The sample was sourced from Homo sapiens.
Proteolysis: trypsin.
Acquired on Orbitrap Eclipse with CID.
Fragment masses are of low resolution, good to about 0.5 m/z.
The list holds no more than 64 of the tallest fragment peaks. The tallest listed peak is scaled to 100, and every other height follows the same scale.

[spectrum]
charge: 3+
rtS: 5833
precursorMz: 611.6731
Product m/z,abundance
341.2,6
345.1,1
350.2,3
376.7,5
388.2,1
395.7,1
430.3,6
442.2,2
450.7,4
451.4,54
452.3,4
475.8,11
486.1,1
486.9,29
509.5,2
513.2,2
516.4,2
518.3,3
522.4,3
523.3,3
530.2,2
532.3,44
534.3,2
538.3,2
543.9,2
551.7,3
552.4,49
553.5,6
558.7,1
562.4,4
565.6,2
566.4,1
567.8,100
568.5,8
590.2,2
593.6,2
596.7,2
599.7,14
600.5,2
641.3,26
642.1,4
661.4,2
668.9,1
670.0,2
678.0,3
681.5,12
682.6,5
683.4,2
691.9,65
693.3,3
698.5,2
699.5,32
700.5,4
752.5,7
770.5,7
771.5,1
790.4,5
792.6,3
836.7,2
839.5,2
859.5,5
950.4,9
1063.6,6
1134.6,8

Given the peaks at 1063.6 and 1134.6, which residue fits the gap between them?
Difference 71.0, in line with alanine (A) (residue mass 71.0).

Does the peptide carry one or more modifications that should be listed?
Yes, it is modified: a TMTpro tag on the N-terminus, carbamidomethylation on C5 and a TMTpro tag on K10.

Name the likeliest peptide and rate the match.
#1 (+304.21)-QDLEC(+57.02)LAFTK(+304.21): 0.99

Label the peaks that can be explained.
451.4,y1
552.4,y2
699.5,y3
770.5,y4
522.4,y6^2
661.4,b3
790.4,b4
950.4,b5
475.8,b5^2
1063.6,b6
532.3,b6^2
1134.6,b7
567.8,b7^2
641.3,b8^2
691.9,b9^2
681.5,y3-H2O
752.5,y4-H2O
452.3,y1 M+1
553.5,y2 M+1
682.6,y3-H2O M+1
700.5,y3 M+1
771.5,y4 M+1

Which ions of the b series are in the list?
b3, b4, b5, b6, b7, b8 and b9.

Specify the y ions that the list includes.
y1, y2, y3, y4 and y6.